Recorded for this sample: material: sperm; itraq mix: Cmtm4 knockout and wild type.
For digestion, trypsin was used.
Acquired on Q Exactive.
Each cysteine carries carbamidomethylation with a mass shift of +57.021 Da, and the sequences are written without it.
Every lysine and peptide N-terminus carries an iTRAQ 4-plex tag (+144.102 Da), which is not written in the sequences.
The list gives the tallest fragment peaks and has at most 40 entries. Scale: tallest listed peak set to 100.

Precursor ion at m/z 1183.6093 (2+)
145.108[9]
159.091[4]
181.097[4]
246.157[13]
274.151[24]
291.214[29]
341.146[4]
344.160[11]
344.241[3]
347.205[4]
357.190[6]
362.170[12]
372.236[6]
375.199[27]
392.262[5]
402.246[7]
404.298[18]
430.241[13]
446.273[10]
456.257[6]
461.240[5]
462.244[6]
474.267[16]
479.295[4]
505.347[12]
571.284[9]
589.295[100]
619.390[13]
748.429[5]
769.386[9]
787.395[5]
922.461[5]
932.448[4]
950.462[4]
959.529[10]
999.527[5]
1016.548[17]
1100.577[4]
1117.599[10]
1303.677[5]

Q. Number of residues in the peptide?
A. Residue count: 18.

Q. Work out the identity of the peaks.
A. 291.214 = y1 | 404.298 = y2 | 505.347 = y3 | 619.390 = y4 | 748.429 = y5 | 959.529 = y7 | 1016.548 = y8 | 1117.599 = y9 | 1303.677 = y10 | 274.151 = b1 | 375.199 = b2 | 474.267 = b3 | 589.295 = b4 | 787.395 = b6 | 950.462 = b7 | 999.527 = y8-NH3 | 1100.577 = y9-NH3 | 357.190 = b2-H2O | 456.257 = b3-H2O | 571.284 = b4-H2O | 769.386 = b6-H2O | 932.448 = b7-H2O | 246.157 = a1 | 347.205 = a2 | 446.273 = a3 | 922.461 = a7 | 341.146 = int PNE | 344.160 = int PTY-H2O | 362.170 = int PTY | 159.091 = imm(W) | 145.108 = cleaved tag

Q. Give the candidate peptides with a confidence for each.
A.
#1 ETVDPTYLWTGPNENTLK: firm, 99%

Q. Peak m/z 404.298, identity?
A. The peak at m/z 404.298 is assigned to y2, which represents the last 2 residues (LK), charge 1+.

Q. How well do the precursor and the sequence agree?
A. Error -0.2 ppm vs. calculated m/z 1183.6095.

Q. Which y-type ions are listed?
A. y1, y2, y3, y4, y5, y7, y8, y9 and y10.

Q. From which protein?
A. Zona pellucida-binding protein 2 (Zpbp2, Q6X786), residues 63 to 80.